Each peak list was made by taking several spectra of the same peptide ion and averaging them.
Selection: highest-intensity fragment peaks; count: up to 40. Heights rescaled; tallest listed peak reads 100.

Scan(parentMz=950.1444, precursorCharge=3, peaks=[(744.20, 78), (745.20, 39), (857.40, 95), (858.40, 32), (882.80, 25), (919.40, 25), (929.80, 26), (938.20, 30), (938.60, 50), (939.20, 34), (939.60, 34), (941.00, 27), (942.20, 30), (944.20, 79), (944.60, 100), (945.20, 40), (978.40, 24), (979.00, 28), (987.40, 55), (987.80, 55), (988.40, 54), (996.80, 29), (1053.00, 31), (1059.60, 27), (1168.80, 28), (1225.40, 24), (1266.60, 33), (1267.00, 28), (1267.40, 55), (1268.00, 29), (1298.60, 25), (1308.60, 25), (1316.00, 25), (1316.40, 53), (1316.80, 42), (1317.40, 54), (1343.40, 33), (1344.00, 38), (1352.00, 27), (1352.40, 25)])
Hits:
1. GQTILQFMGTSTFSEYTVINQNAVAK, probability 60%
Fragment annotation: 744.20 (y7); 745.20 (y7 M+1); 857.40 (y8); 858.40 (y8 M+1); 919.40 (b8); 938.20 (b17-18^2+); 944.20 (parent-18^3+); 996.80 (b18^2+); 1053.00 (b19^2+); 1059.60 (b10-18); 1168.80 (y21^2+); 1225.40 (y22^2+); 1266.60 (b23^2+); 1316.40 (b24^2+); 1352.00 (b25^2+)

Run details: The sample derives from Danio rerio. The fragments were produced by CID. Fragment tolerance: 0.5 m/z.